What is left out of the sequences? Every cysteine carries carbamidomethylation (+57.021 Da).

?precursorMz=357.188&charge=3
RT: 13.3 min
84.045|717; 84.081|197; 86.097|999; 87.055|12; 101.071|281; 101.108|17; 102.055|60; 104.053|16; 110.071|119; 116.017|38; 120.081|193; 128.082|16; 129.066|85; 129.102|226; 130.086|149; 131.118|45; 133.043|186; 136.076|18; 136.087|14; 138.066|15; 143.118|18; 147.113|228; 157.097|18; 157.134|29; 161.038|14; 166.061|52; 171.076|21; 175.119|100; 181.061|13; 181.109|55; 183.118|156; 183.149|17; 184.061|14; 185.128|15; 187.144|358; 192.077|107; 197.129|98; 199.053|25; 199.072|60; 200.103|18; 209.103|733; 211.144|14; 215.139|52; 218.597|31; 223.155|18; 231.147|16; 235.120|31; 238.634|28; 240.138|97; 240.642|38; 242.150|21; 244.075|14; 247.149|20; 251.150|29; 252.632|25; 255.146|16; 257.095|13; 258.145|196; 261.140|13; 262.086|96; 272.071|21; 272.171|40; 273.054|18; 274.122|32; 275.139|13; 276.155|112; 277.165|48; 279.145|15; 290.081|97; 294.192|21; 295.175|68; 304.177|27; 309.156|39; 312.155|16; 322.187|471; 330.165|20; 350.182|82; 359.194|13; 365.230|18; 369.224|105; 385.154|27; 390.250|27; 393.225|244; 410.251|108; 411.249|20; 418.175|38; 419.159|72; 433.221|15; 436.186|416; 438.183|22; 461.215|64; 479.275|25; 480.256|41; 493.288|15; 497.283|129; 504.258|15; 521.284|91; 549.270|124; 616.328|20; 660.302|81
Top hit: AHIAQLCEK
How sure: near certain
Theoretical neutral mass: 1068.5386 Da
Intensity explained: 69%
Backbone bonds with an ion: 7 of 8
Neutral mass: 1068.542 Da
Order not shown by the fragments: A1-H2
Annotation:
147.113: y1
276.155: y2
436.186: y3
218.597: y3^2+
549.270: y4
275.139: y4^2+
209.103: b2
322.187: b3
393.225: b4
521.284: b5
129.102: y1-18
130.086: y1-17
258.145: y2-18
418.175: y3-18
419.159: y3-17
660.302: y5-17
330.165: y5-18^2+
304.177: b3-18
504.258: b5-17
252.632: b5-17^2+
181.109: a2
294.192: a3
365.230: a4
493.288: a5
157.134: int. IA-28
185.128: int. IA
200.103: int. AQ
223.155: int. HI-28
242.150: int. QL
251.150: int. HI
262.086: int. CE-28
272.071: int. CE-18
274.122: int. LC
290.081: int. CE
84.045: immonium E-18
84.081: immonium K-17
86.097: immonium L/I
101.071: immonium Q
101.108: immonium K
102.055: immonium E
110.071: immonium H
133.043: immonium C(cam)

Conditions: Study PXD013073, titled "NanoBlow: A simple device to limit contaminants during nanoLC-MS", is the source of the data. The sample was sourced from Mus musculus. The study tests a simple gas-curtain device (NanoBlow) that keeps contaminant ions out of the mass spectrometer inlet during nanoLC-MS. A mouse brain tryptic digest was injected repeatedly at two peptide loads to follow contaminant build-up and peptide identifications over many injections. Conditions of this sample: material: brain tryptic digest; dose: 500 ng peptide injected. The protein sample was treated with trypsin for digestion. Instrument used: Q Exactive. Fragmentation used: HCD.